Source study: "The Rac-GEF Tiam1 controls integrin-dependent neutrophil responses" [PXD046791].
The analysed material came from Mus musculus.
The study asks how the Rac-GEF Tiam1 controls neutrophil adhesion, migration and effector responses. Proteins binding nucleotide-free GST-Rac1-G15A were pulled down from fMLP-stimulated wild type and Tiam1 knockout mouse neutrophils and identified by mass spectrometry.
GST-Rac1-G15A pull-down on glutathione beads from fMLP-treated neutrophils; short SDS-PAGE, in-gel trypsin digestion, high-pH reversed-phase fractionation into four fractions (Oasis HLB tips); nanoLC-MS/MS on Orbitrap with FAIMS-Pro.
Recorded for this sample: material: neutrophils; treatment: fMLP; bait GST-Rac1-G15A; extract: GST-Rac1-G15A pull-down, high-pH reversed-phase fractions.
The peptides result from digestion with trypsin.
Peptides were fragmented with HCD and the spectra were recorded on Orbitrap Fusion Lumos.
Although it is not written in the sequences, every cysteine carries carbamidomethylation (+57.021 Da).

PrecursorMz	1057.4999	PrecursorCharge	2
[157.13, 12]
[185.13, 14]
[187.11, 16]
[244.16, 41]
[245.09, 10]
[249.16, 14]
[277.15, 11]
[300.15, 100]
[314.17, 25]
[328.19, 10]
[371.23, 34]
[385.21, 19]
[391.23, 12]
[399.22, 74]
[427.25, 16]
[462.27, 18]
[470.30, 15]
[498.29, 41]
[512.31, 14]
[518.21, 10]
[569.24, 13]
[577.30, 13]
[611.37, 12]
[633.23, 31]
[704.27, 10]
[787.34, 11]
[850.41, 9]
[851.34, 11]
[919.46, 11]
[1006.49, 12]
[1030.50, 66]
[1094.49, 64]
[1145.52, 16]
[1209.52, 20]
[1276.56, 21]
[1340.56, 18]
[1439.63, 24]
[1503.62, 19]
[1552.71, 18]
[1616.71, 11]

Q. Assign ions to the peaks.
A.
* 244.16 = y2 +PK
* 391.23 = y3 +F
* 462.27 = y4 +A
* 577.30 = y5 +D
* 850.41 = y7 +CL
* 1094.49 = y9 +PM(+15.99)
* 1209.52 = y10 +D
* 1340.56 = y11 +M
* 1503.62 = y12 +Y
* 1616.71 = y13 +L
* 185.13 = b2 +AL
* 300.15 = b3 +D
* 399.22 = b4 +V
* 498.29 = b5 +V
* 611.37 = b6 +L
* 1030.50 = y9-CH4SO
* 1145.52 = y10-CH4SO
* 1276.56 = y11-CH4SO
* 1439.63 = y12-CH4SO
* 1552.71 = y13-CH4SO
* 157.13 = a2
* 371.23 = a4
* 470.30 = a5
* 245.09 = int(PM(+15.99))
* 249.16 = int(LY-CO)
* 277.15 = int(LY)
* 314.17 = int(DVV)
* 328.19 = int(LDV)
* 427.25 = int(LDVV)
* 518.21 = int(PM(+15.99)CL)
* 633.23 = int(PM(+15.99)CLD)
* 704.27 = int(PM(+15.99)CLDA)

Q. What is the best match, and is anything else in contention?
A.
* ALDVVLYMDPM(+15.99)CLDAFPK	95%